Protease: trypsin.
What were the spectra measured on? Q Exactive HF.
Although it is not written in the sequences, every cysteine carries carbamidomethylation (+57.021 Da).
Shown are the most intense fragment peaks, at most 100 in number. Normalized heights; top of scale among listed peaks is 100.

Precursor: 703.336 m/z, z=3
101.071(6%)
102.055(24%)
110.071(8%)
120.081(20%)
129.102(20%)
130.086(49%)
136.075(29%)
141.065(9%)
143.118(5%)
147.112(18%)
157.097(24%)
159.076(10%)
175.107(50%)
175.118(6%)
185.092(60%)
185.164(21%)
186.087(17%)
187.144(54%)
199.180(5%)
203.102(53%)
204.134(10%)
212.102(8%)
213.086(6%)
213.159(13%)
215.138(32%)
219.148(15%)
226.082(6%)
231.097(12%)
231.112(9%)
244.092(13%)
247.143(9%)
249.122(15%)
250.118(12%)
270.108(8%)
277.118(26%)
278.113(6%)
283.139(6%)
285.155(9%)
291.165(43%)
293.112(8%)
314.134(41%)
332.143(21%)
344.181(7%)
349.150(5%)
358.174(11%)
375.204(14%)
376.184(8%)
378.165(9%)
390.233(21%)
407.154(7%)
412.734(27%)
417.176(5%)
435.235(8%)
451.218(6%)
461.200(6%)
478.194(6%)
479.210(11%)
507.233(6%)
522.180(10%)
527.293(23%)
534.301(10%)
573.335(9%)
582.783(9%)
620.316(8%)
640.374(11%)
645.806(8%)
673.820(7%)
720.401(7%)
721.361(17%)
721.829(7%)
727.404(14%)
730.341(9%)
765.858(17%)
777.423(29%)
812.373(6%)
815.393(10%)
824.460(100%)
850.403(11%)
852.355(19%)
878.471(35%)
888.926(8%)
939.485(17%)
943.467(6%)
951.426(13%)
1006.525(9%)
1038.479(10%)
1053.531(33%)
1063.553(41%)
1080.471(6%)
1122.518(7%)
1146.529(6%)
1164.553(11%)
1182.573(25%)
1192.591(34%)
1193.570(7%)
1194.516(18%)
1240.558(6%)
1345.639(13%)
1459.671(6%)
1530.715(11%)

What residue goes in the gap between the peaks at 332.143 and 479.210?
Peak-to-peak difference 147.067; matches phenylalanine (F), residue mass 147.068.

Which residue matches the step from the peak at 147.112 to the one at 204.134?
gap=57.022; residue=glycine (G); residue mass=57.021

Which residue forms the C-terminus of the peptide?
Lysine, symbol K.

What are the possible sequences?
TTEFVANYENDPSLHVSGK
Assignment confidence: high
Runners-up: none found

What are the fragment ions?
147.11: y1, 204.13: y2, 291.17: y3, 390.23: y4, 527.29: y5, 640.37: y6, 727.40: y7, 824.46: y8, 412.73: y8++, 939.49: y9, 1053.53: y10, 1182.57: y11, 1345.64: y12, 1459.67: y13, 730.34: y13++, 1530.72: y14, 765.86: y14++, 815.39: y15++, 888.93: y16++, 203.10: b2, 332.14: b3, 479.21: b4, 129.10: y1-H2O, 130.09: y1-NH3, 1164.55: y11-H2O, 582.78: y11-H2O++, 721.83: y13-NH3++, 185.09: b2-H2O, 314.13: b3-H2O, 461.20: b4-H2O, 175.11: a2, 451.22: a4, 186.09: internal-AN, 213.09: internal-DP, 219.15: internal-FV-CO, 226.08: internal-EN-H2O, 231.10: internal-TE, 244.09: internal-EN, 247.14: internal-FV, 249.12: internal-EF-CO, 250.12: internal-NY-CO, 277.12: internal-EF, 278.11: internal-NY, 285.16: internal-VAN, 293.11: internal-YE, 349.15: internal-ANY, 358.17: internal-EFV-H2O, 376.18: internal-EFV, 378.17: internal-TEF, 407.15: internal-NYE, 435.24: internal-PSLH, 478.19: internal-ANYE, 522.18: internal-YEND, 534.30: internal-PSLHV, 102.06: imm. E, 110.07: imm. H, 120.08: imm. F, 136.08: imm. Y
Probable co-eluting peptide: TLEGQTGFVEVAR [z=2] - 175.12: y1, 215.14: b2, 344.18: b3, 573.34: y5, 720.40: y6, 777.42: y7, 878.47: y8, 1006.53: y9, 1063.55: y10, 1192.59: y11